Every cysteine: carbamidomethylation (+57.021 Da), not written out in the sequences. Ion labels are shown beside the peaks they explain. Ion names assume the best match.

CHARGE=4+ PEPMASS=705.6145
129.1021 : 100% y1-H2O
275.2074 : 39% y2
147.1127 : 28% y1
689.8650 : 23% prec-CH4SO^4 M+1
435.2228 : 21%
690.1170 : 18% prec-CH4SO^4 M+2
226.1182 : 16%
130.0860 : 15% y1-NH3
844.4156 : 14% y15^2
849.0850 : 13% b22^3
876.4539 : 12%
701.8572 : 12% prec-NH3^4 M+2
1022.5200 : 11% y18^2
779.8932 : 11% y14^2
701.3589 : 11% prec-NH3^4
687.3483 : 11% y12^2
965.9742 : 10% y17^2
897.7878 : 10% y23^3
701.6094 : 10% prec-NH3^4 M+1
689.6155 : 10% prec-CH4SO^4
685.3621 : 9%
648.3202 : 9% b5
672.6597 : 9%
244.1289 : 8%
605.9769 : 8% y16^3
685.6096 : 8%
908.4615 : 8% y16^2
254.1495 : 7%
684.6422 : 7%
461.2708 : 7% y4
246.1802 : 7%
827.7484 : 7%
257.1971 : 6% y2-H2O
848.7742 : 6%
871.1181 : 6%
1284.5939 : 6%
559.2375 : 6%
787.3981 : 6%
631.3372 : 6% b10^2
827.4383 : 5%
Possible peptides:
- KMQM(ox)LKLDKENAIDRAEQAEADKK (0.35)
- KM(ox)QMLKLDKENAIDRAEQAEADKK (0.25)
- KM(ox)QMLKLDKENALDRAEQAEADKK (0.25)
Measured neutral mass: 2818.429 Da

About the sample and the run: Biological source: Homo sapiens. Recorded for this sample: clinical group: histologically normal; time: fetal; material: heart; extract: basic reversed-phase peptide fractionation; method: basic reversed-phase fractionation, LTQ Orbitrap Elite; fraction: 15. Enzyme used for proteolysis: trypsin. Tandem mass spectra were obtained by HCD.